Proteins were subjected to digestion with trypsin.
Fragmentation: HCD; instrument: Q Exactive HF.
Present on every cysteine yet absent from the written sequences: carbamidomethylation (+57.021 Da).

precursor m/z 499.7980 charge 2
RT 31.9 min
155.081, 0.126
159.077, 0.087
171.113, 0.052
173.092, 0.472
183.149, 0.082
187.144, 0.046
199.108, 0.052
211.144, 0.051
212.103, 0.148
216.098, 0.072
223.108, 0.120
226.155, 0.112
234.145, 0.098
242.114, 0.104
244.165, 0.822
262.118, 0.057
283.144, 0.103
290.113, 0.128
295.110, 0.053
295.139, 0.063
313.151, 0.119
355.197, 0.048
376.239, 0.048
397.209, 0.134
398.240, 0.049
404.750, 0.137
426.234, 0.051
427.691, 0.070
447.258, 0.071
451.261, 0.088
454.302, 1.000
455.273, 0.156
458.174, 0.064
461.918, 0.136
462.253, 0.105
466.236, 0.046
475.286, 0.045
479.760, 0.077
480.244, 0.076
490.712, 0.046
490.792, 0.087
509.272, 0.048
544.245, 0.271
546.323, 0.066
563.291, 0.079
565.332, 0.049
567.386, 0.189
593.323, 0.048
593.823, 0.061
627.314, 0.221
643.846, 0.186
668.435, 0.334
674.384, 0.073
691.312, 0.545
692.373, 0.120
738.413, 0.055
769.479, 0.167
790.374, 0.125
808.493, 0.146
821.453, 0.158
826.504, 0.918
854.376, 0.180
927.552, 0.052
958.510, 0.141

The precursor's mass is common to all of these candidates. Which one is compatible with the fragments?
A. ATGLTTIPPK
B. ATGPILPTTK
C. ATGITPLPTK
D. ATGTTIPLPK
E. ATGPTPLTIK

Candidate D: ATGTTIPLPK. The matched b and y ions number 6 for A, 4 for B, 4 for C, 8 for D and 4 for E.

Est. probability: 99%
Peaks accounted for: [(155.081, "b2-H2O"), (159.077, "internal-TG"), (173.092, "b2"), (183.149, "internal-IP-CO"), (211.144, "internal-IP"), (212.103, "b3-H2O"), (226.155, "y2-H2O"), (244.165, "y2"), (313.151, "b4-H2O"), (376.239, "y7-H2O(2+)"), (404.750, "y8-H2O(2+)"), (454.302, "y4"), (455.273, "y9-H2O(2+)"), (490.792, "precursor-H2O(2+)"), (567.386, "y5"), (668.435, "y6"), (769.479, "y7"), (808.493, "y8-H2O"), (826.504, "y8"), (927.552, "y9")]